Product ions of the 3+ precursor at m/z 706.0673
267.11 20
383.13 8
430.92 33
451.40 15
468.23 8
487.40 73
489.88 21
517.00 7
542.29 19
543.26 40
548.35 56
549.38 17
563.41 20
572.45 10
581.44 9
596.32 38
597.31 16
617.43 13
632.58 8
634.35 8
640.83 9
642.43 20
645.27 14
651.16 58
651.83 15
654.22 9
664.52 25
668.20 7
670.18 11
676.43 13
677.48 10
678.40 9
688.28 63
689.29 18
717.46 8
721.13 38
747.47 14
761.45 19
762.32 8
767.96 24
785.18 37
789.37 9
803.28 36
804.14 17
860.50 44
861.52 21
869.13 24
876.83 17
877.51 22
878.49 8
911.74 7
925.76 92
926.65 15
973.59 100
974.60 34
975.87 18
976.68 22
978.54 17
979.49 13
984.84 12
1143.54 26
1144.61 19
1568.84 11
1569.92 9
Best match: (tmtpro)-VDIEVLPQELQPALTF [firm]
Calculated monoisotopic mass: 2115.1788 Da
Bond coverage: 9 of 15
Species: Homo sapiens
Interpreted peaks: 267.11 [y2] | 451.40 [y4] | 548.35 [y5] | 676.43 [y6] | 789.37 [y7] | 1143.54 [y10] | 761.45 [b4] | 860.50 [b5] | 430.92 [b5++] | 973.59 [b6] | 487.40 [b6++] | 664.52 [b9++] | 721.13 [b10++] | 1568.84 [b11] | 785.18 [b11++] | 869.13 [b13++] | 925.76 [b14++] | 549.38 [y5 13C] | 762.32 [b4 13C] | 861.52 [b5 13C] | 974.60 [b6 13C] | 1144.61 [y10 13C] | 1569.92 [b11 13C]

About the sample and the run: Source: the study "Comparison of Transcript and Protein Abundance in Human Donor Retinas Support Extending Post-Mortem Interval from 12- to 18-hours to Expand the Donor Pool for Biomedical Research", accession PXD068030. Taxonomy: Homo sapiens. The study tested whether extending the post-mortem interval from 12 to 18 hours changes transcript and protein abundance in human donor retinas. Paired eyes from 7 donors were used: the right eye retina was preserved at 12 hours and the left eye at 18 hours. Proteins were measured by TMTpro 16-plex quantitative proteomics, with all samples in one multiplex split into high-pH fractions. Recorded for this sample: material: retina (macular punch inferior to fovea); mixed in multiplex: post-mortem interval 12 h and 18 h, 7 donors; fraction: high pH fraction 25% acetonitrile. Peptides were produced with trypsin as the protease. Spectra from Orbitrap Eclipse, fragmentation method CID. The fragment scans are low resolution (about ±0.5 m/z).